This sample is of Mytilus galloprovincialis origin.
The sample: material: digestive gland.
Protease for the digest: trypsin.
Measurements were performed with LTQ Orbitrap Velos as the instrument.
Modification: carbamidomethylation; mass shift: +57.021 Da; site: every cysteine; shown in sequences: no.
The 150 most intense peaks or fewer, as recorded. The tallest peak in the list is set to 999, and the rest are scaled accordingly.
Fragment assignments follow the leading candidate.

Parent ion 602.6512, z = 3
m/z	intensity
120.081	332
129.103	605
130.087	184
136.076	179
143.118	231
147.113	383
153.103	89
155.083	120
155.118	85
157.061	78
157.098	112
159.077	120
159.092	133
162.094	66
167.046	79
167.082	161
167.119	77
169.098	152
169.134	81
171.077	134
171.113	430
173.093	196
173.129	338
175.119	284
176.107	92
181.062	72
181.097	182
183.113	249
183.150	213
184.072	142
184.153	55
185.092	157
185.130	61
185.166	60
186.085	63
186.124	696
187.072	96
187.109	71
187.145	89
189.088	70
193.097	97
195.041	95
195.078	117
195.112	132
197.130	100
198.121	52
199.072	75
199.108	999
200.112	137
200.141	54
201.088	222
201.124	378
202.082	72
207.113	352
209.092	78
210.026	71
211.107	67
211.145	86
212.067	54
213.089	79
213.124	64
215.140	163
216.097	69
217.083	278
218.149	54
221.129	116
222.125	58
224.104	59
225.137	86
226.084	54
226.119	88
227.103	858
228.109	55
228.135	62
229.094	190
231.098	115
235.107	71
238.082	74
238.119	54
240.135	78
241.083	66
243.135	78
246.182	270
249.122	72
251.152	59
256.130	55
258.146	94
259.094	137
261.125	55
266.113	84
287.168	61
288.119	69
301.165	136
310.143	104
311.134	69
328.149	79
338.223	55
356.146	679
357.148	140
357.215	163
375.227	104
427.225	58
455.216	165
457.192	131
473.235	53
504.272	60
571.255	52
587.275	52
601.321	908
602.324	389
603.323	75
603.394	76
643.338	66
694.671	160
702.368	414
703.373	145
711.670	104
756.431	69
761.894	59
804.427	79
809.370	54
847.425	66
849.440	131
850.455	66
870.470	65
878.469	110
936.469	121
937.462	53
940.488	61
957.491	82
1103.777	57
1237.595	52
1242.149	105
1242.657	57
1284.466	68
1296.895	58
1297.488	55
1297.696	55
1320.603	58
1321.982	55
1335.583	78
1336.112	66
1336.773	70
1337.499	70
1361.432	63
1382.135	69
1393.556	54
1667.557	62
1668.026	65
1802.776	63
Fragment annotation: y1 +K (147.113), y2 +V (246.182), y3 +E (375.227), y4 +E (504.272), y5 2+ +P (301.165), y6 +T (702.368), y7 +F (849.440), y8 +S (936.469), b2 +IG (171.113), b8 (756.431), b9 +N (870.470), b10 +S (957.491), y1-H2O (129.103), y1-NH3 (130.087), y3-H2O (357.215), y12-NH3 (1320.603), b2-H2O (153.103), b9-NH3 2+ (427.225), b10-NH3 (940.488), a2 (143.118), F immonium (120.081), y6 isotope (703.373)
Best hit: IGIGKTDANSFTPEEVK - firm, 99%
Molecular formula: C79H128N20O28
Theoretical neutral mass: 1804.9207 Da
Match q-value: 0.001
Protein: C-1-tetrahydrofolate synthase, cytoplasmic (MGAL_10B025990, A0A8B6GBK5)
Location: 498-514
Organism: Mytilus galloprovincialis
Observed mass: 1804.932 Da